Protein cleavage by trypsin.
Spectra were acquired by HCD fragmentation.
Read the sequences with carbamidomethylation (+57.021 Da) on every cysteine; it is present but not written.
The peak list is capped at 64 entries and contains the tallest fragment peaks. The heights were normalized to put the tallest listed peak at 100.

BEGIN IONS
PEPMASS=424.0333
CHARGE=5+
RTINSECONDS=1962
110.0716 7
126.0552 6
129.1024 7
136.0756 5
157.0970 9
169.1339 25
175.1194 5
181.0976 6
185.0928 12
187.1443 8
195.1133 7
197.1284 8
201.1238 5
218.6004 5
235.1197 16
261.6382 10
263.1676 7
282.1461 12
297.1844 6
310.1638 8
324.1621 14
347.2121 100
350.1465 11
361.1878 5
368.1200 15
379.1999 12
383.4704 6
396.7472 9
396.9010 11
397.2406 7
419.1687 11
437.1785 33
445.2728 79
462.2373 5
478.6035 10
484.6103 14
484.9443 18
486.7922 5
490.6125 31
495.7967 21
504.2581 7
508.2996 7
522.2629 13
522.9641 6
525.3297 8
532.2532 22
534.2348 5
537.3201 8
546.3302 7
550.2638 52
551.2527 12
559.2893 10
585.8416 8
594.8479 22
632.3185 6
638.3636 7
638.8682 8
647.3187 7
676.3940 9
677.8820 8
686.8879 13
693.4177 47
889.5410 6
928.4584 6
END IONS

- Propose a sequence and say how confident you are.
  PHDSLPPPSPTTPVPAPRPR (confidence 0.99)

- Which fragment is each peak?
    347.2121 y6 2+
  445.2728 y8 2+
  550.2638 b5
  693.4177 y6
  437.1785 b4
  490.6125 y14 3+
  169.1339 int(PV-CO)
  532.2532 b5-H2O
  594.8479 y11 2+
  495.7967 y9 2+
  235.1197 b2
  324.1621 b6 2+
  686.8879 y13 2+
  282.1461 int(PPS)
  379.1999 int(PPPS)
  185.0928 int(PS)
  350.1465 b3
  419.1687 b4-H2O
  396.9010 y11 3+
  396.7472 y7 2+
  676.3940 y6-NH3
  157.0970 int(PS-CO)
  197.1284 int(PV)
  638.8682 y12 2+ 13C
  537.3201 y10-H2O 2+
  525.3297 y4
  585.8416 y11-H2O 2+
  677.8820 y13-H2O 2+
  263.1676 y4 2+
  638.3636 y12 2+
  647.3187 b6
  195.1133 int(PP)
  110.0716 H immonium
  508.2996 y4-NH3
  522.9641 y15 3+
  297.1844 y8 3+
  928.4584 b9
  889.5410 y8
  486.7922 y9-H2O 2+
  175.1194 y1
  201.1238 int(SL)

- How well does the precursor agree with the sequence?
  The error is +3.6 ppm relative to the theoretical m/z of 424.0318.

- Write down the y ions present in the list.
  y1, y4, y6, y7, y8, y9, y11, y12, y13, y14 and y15.